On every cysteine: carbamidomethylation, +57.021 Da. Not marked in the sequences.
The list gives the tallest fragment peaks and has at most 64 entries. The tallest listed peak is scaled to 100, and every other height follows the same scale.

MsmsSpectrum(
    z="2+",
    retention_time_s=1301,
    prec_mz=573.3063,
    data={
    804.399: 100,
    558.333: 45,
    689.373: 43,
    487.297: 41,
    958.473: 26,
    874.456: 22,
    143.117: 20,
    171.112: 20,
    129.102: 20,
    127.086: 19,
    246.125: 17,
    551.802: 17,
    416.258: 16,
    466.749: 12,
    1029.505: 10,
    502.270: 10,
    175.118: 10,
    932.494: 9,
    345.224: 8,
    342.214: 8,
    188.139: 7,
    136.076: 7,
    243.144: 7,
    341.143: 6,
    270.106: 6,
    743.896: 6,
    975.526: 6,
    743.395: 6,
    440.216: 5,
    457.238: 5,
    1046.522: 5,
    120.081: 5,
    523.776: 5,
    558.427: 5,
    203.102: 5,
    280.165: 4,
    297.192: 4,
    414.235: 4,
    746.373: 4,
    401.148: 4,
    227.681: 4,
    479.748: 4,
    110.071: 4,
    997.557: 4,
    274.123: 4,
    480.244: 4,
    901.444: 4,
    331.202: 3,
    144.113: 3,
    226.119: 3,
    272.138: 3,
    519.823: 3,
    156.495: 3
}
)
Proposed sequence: VAK(carb)DMAAAAVR
Match confidence: 65%
Competing matches: (carb)-VAKDMAAAAVR (25%)
The peaks do not settle the modification site.
Taxon: Homo sapiens
Identified fragments under the best match: 143.117 is a2, 171.112 is b2, 175.118 is y1, 243.144 is internal-AK(carb), 274.123 is internal-MAA, 342.214 is b3, 345.224 is y3, 416.258 is y4, 440.216 is b4-NH3, 457.238 is b4, 487.297 is y5, 523.776 is y10^2, 558.333 is y6, 689.373 is y7, 804.399 is y8, 958.473 is y9-NH3, 1029.505 is y10-NH3

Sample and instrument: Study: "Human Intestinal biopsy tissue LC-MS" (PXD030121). Organism of origin: Homo sapiens. Sample conditions: material: colon biopsy tissue; clinical group: severe ulcerative colitis; treatment: none (no infliximab history). Digestion protease: trypsin. Which instrument and fragmentation? Orbitrap Exploris 480 and HCD.